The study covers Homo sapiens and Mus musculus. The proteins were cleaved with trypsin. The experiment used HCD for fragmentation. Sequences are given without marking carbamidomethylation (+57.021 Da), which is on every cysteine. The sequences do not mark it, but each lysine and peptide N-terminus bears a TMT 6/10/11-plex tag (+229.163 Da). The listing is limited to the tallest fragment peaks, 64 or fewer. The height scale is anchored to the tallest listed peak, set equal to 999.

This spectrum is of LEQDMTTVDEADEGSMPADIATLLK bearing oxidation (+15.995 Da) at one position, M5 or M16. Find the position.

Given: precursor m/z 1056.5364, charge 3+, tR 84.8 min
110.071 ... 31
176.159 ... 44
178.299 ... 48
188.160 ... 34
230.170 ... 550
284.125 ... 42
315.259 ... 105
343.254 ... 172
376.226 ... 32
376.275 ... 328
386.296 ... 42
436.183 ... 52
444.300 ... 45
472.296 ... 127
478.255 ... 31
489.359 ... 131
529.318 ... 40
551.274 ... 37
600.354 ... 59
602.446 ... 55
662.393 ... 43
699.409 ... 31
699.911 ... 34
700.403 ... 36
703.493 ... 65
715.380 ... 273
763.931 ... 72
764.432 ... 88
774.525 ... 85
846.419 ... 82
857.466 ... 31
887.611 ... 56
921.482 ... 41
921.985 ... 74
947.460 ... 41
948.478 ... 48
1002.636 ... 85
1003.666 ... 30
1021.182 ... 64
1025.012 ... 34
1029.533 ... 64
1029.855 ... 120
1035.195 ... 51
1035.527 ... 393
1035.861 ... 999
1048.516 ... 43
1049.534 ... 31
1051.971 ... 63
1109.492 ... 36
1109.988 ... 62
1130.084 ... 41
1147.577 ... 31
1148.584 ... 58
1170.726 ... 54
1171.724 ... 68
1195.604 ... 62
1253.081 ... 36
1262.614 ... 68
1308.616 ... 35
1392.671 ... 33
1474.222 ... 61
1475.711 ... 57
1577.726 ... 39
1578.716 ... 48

Modification site M16, peptide LEQDMTTVDEADEGSM(+15.99)PADIATLLK. ion(s): b5 at 846.419, b7 at 1048.516 and b9 at 1262.614 | fits: M16 | does not fit: M5.

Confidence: highly likely, 90%
Labelled peaks: 230.170 [tag ion]; 376.275 [y1]; 715.380 [b4]; 343.254 [b1]; 489.359 [y2]; 472.296 [b2]; 315.259 [a1]; 1002.636 [y7]; 774.525 [y5]; 846.419 [b5]; 1262.614 [b9]; 1171.724 [y9+i]; 703.493 [y4]; 600.354 [b3]; 887.611 [y6]; 602.446 [y3]; 1170.726 [y9]; 1035.195 [precursor-CH4SO^3]; 1578.716 [b12+i]; 444.300 [a2]; 1048.516 [b7]; 284.125 [PAD internal]; 947.460 [b6]; 1577.726 [b12]; 1147.577 [b8]